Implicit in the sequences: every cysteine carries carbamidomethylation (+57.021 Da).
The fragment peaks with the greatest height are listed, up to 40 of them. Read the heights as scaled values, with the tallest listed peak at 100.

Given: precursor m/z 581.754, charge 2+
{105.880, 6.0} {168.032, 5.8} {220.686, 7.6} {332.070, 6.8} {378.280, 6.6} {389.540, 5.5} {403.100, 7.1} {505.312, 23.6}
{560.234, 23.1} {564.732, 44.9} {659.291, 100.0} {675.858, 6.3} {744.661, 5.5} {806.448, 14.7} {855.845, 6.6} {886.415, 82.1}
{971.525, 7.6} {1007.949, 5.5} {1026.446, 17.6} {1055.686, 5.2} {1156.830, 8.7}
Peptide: M(ox)ENLVAY(ph)AR, good, 90%
Monoisotopic mass: 1161.4890 Da; Backbone bonds with an ion: 3 of 8; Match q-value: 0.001; From protein: Histone acetyltransferase p300 (EP300, Q09472); Position in protein: 605-613; Protein's organism: Homo sapiens; Neutral mass: 1161.493 Da; Order taken from the database: M1-E2, N3-L4, A6-R9
Peak assignments:
- y4, 560.234
- y5, 659.291
- y7, 886.415

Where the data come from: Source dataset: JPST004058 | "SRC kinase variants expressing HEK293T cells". The biological source of the sample is Homo sapiens. Experimental condition: strain: HEK293T; material: cell lysate; extract: TiO2 phosphopeptide enrichment. Protein digestion was performed with trypsin.